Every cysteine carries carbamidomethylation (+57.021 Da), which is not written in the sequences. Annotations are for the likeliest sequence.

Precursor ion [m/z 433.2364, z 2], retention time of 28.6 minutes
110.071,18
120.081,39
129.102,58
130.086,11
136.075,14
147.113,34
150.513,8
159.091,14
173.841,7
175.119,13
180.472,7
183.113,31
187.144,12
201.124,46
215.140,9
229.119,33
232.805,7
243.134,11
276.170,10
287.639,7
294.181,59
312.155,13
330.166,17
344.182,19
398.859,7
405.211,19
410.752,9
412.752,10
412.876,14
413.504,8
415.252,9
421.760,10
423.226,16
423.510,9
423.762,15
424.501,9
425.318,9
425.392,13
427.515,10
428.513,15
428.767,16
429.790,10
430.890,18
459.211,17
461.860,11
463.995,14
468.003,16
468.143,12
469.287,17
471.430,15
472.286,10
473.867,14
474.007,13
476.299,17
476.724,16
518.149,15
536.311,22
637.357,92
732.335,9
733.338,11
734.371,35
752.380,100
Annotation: {"y1": 147.113, "y2": 294.181, "y3": 423.226, "y4": 536.311, "y5": 637.357, "y6": 752.380, "b2": 229.119, "b3": 330.166, "y1-H2O": 129.102, "y1-NH3": 130.086, "y2-H2O": 276.170, "y3-H2O": 405.211, "y6-H2O": 734.371, "b3-H2O": 312.155, "a2": 201.124, "int TL-CO": 187.144, "int TL": 215.140, "int LE": 243.134, "int TLE": 344.182, "int DTLE": 459.211, "immonium F": 120.081}
Likeliest peptide: LDTLEFK (confidence 0.99)
Chemical formula: C40H64N8O13; Calculated monoisotopic mass: 864.4593 Da; Intensity explained: 57%; Bonds covered: 6 of 6; Protein: Lysine-specific demethylase RSBN1L (RSBN1L, Q6PCB5); Position in protein: 340-346; Organism: Homo sapiens; Measured neutral mass: 864.458 Da; Order not shown by the fragments: none

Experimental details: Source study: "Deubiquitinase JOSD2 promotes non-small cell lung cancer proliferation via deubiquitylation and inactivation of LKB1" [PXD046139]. This one is from Homo sapiens. The study asks how the deubiquitinase JOSD2 promotes non-small cell lung cancer growth, and it identifies LKB1 as a substrate whose kinase activity JOSD2 suppresses. Sample conditions: material: cell lysate affinity pull-down. Protein cleavage by trypsin. For these measurements the instrument was Q Exactive Plus and fragmentation was done by HCD.